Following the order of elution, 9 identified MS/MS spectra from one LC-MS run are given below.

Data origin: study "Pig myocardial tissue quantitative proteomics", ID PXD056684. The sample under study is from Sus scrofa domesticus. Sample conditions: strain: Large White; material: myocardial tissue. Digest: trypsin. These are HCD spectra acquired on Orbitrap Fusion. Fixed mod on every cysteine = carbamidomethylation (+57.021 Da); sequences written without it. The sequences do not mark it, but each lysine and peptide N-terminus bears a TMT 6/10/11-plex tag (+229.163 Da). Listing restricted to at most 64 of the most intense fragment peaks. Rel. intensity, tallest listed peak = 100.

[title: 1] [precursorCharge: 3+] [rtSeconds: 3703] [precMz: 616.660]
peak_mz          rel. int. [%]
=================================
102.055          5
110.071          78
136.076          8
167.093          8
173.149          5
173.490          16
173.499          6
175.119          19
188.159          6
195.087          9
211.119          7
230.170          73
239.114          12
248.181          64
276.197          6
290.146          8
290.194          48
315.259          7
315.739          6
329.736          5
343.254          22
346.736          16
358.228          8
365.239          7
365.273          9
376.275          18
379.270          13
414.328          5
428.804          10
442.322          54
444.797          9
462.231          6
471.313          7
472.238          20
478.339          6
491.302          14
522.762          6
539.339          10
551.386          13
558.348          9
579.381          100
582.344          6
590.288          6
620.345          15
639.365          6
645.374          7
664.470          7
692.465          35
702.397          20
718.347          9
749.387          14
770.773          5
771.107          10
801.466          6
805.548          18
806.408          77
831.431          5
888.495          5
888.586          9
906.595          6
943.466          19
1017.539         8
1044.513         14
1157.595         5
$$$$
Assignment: QLSSGVSEIQQTADR 0.90
Elemental formula: C73[13C]4H131N22[15N]O29
Cleavages seen: 13 of 14
Order not shown by the fragments: T12-A13
Annotated peaks: immonium E = 102.06, y1+ = 175.12, intact tag = 230.17, y2+ = 290.15, b1+ = 358.23, y4+ = 462.23, b2+ = 471.31, b3+ = 558.35, y5+ = 590.29, b4+ = 645.37, b5+ = 702.40, y6+ = 718.35, b6+ = 801.47, y7+ = 831.43, b7+ = 888.50, b8+ = 1017.54

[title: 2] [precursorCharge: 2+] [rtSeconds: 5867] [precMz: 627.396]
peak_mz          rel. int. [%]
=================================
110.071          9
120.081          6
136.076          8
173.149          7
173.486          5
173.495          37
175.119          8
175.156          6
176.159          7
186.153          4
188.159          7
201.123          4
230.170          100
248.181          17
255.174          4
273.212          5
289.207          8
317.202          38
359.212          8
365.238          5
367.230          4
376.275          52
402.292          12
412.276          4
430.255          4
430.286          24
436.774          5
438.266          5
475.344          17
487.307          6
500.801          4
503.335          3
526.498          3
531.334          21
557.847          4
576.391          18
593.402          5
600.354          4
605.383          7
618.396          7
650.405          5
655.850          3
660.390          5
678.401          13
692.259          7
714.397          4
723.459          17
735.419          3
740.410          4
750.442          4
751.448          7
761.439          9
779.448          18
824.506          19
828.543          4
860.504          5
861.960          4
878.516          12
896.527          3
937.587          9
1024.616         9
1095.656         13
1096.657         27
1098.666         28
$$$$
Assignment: SITFTVK 0.99
Elemental formula: C53[13C]8H102N10[15N]2O15
Cleavages seen: 6 of 6
Order not shown by the fragments: none
Annotated peaks: immonium F = 120.08, internal TV = 201.12, intact tag = 230.17, a1+ = 289.21, b1+ = 317.20, y1+ = 376.28, a2+ = 402.29, b2-H2O+ = 412.28, b2+ = 430.29, y2+ = 475.34, a3+ = 503.34, b3+ = 531.33, y3+ = 576.39, p-H2O++ = 618.40, a4+ = 650.41, b4-H2O+ = 660.39, b4+ = 678.40, y4+ = 723.46, b5-H2O+ = 761.44, b5+ = 779.45, y5+ = 824.51, b6-H2O+ = 860.50, b6+ = 878.52, y6+ = 937.59

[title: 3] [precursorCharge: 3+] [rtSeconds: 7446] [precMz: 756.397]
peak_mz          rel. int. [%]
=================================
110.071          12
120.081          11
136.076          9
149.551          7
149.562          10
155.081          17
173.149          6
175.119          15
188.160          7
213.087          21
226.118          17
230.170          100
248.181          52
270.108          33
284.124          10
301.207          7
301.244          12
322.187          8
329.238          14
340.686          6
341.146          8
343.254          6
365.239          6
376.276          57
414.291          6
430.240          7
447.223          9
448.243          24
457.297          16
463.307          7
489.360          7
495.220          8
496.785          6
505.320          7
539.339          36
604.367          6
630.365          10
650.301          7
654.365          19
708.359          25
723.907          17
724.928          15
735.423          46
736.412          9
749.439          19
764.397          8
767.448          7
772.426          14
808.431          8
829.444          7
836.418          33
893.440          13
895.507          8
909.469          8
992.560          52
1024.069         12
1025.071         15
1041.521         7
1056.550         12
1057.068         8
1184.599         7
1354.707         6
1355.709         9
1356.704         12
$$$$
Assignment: M[Oxidation]APYQGPDAVPGALDYK 0.99
Elemental formula: C97[13C]8H161N21[15N]2O30S
Cleavages seen: 10 of 16
Order not shown by the fragments: M1-A2, P3-Y4, P7-V10, G12-A13
Annotated peaks: immonium Y = 136.08, internal PGA = 226.12, intact tag = 230.17, internal GPD = 270.11, internal PDA = 284.12, internal GPDA = 341.15, y1+ = 376.28, b2+ = 448.24, y7++ = 496.79, y2+ = 539.34, y3+ = 654.37, b4+ = 708.36, y4-H2O+ = 749.44, y4+ = 767.45, b6-CH4SO+ = 829.44, b5+ = 836.42, b6+ = 893.44, y6+ = 895.51, y7+ = 992.56, b8-CH4SO+ = 1041.52

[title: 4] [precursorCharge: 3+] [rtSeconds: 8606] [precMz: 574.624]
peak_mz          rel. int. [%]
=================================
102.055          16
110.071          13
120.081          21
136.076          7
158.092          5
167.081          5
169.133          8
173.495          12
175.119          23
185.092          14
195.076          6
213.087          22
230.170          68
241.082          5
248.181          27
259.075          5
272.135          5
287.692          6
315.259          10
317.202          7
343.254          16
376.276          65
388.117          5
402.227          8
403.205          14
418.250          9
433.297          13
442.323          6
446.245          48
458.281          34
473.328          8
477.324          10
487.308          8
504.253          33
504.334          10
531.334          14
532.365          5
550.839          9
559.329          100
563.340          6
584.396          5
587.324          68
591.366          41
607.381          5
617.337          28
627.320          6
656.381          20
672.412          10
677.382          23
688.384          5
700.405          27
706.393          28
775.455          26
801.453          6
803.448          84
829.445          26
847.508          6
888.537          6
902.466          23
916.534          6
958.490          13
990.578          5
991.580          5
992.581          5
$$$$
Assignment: IDELEEM[Oxidation]LTNNR 0.99
Elemental formula: C68[13C]4H121N18[15N]O27S
Cleavages seen: 10 of 11
Order not shown by the fragments: none
Annotated peaks: immonium E = 102.06, y1-NH3+ = 158.09, y1+ = 175.12, intact tag = 230.17, y2-NH3+ = 272.14, a1+ = 315.26, b1+ = 343.25, y3+ = 403.21, b2+ = 458.28, y4+ = 504.25, a3+ = 559.33, b3+ = 587.32, y5+ = 617.34, a4+ = 672.41, b4+ = 700.41, a5+ = 801.45, b5+ = 829.45, b6+ = 958.49
Probably co-isolated: SELPFLPDSQK (3+), giving y1+ = 376.28, b2+ = 446.25, y2+ = 504.33, y3+ = 591.37, b4+ = 656.38, y4+ = 706.39, b5+ = 803.45, b6+ = 916.53

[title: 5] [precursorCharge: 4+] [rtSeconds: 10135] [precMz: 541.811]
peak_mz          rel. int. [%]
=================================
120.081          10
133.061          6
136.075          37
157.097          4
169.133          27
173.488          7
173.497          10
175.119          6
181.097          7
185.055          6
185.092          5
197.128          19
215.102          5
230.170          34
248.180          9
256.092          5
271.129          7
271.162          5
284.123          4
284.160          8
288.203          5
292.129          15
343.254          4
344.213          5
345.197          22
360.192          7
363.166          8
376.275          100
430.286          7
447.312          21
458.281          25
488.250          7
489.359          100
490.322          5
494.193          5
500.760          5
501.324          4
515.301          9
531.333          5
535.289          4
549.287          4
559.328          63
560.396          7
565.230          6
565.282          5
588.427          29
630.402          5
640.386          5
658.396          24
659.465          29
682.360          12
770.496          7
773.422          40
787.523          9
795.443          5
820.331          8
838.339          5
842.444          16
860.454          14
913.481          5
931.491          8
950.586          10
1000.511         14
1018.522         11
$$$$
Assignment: DLTVDSASPVYQAVIK 0.99
Elemental formula: C92[13C]8H164N20[15N]2O30
Cleavages seen: 14 of 15
Order not shown by the fragments: P9-V10
Annotated peaks: immonium Y = 136.08, internal SP-CO = 157.10, internal PV-CO = 169.13, internal SP = 185.09, internal PV = 197.13, internal VD = 215.10, intact tag = 230.17, internal SPV = 284.16, internal YQ = 292.13, b1+ = 345.20, internal PVY = 360.19, internal YQA = 363.17, y1+ = 376.28, a2+ = 430.29, b2+ = 458.28, internal PVYQ = 488.25, y2+ = 489.36, a3+ = 531.33, b3+ = 559.33, y3+ = 588.43, a4+ = 630.40, b4-H2O+ = 640.39, b4+ = 658.40, y4+ = 659.47, y5-NH3+ = 770.50, b5+ = 773.42, y5+ = 787.52, b6-H2O+ = 842.44, b6+ = 860.45, b7-H2O+ = 913.48, b7+ = 931.49, y6+ = 950.59, b8-H2O+ = 1000.51, b8+ = 1018.52

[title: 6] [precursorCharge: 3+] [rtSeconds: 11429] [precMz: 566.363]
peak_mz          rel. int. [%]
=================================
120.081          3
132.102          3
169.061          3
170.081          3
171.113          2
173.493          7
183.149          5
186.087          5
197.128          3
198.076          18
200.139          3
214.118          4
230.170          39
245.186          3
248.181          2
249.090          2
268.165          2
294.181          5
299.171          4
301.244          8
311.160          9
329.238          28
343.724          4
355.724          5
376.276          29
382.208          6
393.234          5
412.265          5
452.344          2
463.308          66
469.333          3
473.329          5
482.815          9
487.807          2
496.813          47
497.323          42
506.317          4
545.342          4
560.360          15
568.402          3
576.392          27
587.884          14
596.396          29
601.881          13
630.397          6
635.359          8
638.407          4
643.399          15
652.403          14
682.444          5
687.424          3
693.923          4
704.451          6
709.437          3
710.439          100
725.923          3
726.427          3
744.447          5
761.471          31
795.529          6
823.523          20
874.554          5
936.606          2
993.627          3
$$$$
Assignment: VPAVNILGQLSK 0.99
Elemental formula: C72[13C]8H139N17[15N]2O20
Cleavages seen: 10 of 11
Order not shown by the fragments: P2-A3
Annotated peaks: internal AV = 171.11, internal GQ = 186.09, internal VN = 214.12, intact tag = 230.17, internal PAV = 268.17, internal LGQ = 299.17, a1+ = 301.24, b1+ = 329.24, y4-H2O++ = 343.72, y1+ = 376.28, internal PAVN = 382.21, y2+ = 463.31, a3+ = 469.33, b3+ = 497.32, p-H2O+++ = 560.36, a4+ = 568.40, y3+ = 576.39, b4+ = 596.40, a5+ = 682.44, y4-NH3+ = 687.42, y4+ = 704.45, b5+ = 710.44, y5-NH3+ = 744.45, y5+ = 761.47, a6+ = 795.53, b6+ = 823.52, y6+ = 874.55, b7+ = 936.61, b8+ = 993.63

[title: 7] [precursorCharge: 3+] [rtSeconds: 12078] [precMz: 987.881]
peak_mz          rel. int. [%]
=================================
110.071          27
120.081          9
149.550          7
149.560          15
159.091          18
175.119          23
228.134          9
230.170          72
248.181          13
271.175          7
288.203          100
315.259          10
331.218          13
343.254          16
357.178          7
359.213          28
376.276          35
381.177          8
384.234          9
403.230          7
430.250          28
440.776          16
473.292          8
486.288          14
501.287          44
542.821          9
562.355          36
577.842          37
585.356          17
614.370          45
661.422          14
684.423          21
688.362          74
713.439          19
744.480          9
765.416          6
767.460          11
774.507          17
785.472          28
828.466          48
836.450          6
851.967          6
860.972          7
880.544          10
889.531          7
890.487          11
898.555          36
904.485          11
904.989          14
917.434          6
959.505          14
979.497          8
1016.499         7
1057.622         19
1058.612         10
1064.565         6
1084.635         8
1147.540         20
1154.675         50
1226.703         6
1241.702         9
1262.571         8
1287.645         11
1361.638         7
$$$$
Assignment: AGQVVTIWAAGAGATHSPPADLVWK 0.99
Elemental formula: C131[13C]8H215N33[15N]2O36
Cleavages seen: 15 of 24
Order not shown by the fragments: A1-Q3, G11-H16, P19-A20
Annotated peaks: immonium H = 110.07, immonium W = 159.09, intact tag = 230.17, y3++ = 331.22, y1+ = 376.28, internal PPAD = 381.18, b3+ = 486.29, y2+ = 562.36, y8++ = 577.84, b4+ = 585.36, y3+ = 661.42, b5+ = 684.42, b6-H2O+ = 767.46, y4+ = 774.51, b6+ = 785.47, b16-H2O++ = 851.97, b16++ = 860.97, b7-H2O+ = 880.54, y5+ = 889.53, b7+ = 898.56, b17++ = 904.49, b17++ M+1 = 904.99, y7+ = 1057.62, b8+ = 1084.64, y8+ = 1154.68, b10+ = 1226.70, y9+ = 1241.70
Probably co-isolated: EAALVDMVNDGVEDLR (2+), giving y1+ = 175.12, y2+ = 288.20, y3+ = 403.23, b2+ = 430.25, b3+ = 501.29, b4+ = 614.37, y6+ = 688.36, b5+ = 713.44, b6+ = 828.47, y8+ = 917.43, b7+ = 959.51, y9+ = 1016.50, y10+ = 1147.54, y11+ = 1262.57, b10+ = 1287.65, y12+ = 1361.64

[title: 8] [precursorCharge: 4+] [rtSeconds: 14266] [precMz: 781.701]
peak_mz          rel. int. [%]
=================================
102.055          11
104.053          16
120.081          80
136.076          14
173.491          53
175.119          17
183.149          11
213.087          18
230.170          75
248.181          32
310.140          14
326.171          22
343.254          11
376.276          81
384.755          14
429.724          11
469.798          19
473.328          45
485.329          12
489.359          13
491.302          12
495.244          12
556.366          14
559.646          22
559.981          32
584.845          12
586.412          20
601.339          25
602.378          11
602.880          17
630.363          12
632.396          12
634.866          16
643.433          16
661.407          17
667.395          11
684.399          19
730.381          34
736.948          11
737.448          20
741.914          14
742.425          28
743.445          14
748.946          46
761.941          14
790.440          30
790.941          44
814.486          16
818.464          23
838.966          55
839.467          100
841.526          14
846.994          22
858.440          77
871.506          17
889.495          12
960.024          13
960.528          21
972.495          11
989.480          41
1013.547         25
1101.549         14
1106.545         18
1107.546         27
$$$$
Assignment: NIVGEVGDVITIQVHDIPGPPTGPIK 0.90
Elemental formula: C136[13C]8H237N33[15N]2O41
Cleavages seen: 10 of 25
Order not shown by the fragments: N1-V3, G4-E5, V6-D8, V9-D16, I17-G19, P21-T22
Annotated peaks: immonium E = 102.06, intact tag = 230.17, y1+ = 376.28, y7++ = 469.80, y2+ = 489.36, b3+ = 556.37, y3+ = 586.41, y4+ = 643.43, b5+ = 742.43, y6+ = 841.53, b16++ = 960.02, b16++ M+1 = 960.53, b8+ = 1013.55

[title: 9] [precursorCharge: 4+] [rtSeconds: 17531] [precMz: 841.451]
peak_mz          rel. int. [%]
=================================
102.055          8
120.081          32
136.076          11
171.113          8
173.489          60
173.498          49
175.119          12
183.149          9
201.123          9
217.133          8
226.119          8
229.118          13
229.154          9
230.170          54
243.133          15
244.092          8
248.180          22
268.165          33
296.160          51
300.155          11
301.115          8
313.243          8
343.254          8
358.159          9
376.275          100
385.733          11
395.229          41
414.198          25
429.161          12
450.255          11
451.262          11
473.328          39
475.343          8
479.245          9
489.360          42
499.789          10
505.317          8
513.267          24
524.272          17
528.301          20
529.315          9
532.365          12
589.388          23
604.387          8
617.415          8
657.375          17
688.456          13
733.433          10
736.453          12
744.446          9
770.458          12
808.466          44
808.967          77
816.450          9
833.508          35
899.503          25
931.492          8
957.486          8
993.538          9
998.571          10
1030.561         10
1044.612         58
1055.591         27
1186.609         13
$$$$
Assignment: VAEQLEVGMVGVNEGLISSVECPFGGVK 0.90
Elemental formula: C142[13C]8H246N34[15N]2O46S2
Cleavages seen: 13 of 27
Order not shown by the fragments: V1-E3, M9-E21
Annotated peaks: immonium E = 102.06, immonium F = 120.08, intact tag = 230.17, internal EGL = 300.16, internal NEG = 301.12, y1+ = 376.28, internal NEGL = 414.20, y2+ = 475.34, b3+ = 529.32, y3+ = 532.37, y4+ = 589.39, b4+ = 657.38, y5+ = 736.45, b5+ = 770.46, y6+ = 833.51, b6+ = 899.50, y7+ = 993.54, b7+ = 998.57, b8+ = 1055.59